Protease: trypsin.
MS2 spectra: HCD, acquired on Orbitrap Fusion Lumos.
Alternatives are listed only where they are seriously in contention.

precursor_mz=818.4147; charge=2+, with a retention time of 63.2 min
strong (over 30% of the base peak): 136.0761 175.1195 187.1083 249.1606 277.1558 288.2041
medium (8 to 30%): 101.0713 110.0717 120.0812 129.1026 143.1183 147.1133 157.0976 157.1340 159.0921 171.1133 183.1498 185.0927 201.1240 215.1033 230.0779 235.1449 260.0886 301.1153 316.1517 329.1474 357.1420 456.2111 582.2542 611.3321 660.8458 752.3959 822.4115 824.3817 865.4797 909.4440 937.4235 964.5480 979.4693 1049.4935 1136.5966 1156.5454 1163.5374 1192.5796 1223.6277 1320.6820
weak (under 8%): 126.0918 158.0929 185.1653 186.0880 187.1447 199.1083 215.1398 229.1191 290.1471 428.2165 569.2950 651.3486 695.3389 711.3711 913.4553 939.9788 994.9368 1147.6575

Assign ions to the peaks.
* 175.1195 = y1 +R
* 288.2041 = y2 +I
* 651.3486 = y5 +TFD
* 752.3959 = y6 +T
* 865.4797 = y7 +L
* 964.5480 = y8 +V
* 1136.5966 = y10 +GD
* 1223.6277 = y11 +S
* 1320.6820 = y12 +P
* 660.8458 = y12^2
* 711.3711 = y13^2 +T
* 215.1033 = b2 +DV
* 316.1517 = b3 +T
* 158.0929 = y1-NH3
* 187.1083 = a2
* 260.0886 = internal-SGD
* 357.1420 = internal-PSGD
* 456.2111 = internal-PSGDV
* 569.2950 = internal-PSGDVL
* 120.0812 = imm(F)

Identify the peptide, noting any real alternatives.
DVTPSGDVLTTFDIR (confidence 99%)

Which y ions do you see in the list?
y1, y2, y5, y6, y7, y8, y10, y11, y12 and y13.

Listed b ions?
b2 and b3.

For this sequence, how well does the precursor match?
The calculated m/z is 818.4149, so the error is -0.2 ppm.

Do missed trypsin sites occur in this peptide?
None were missed.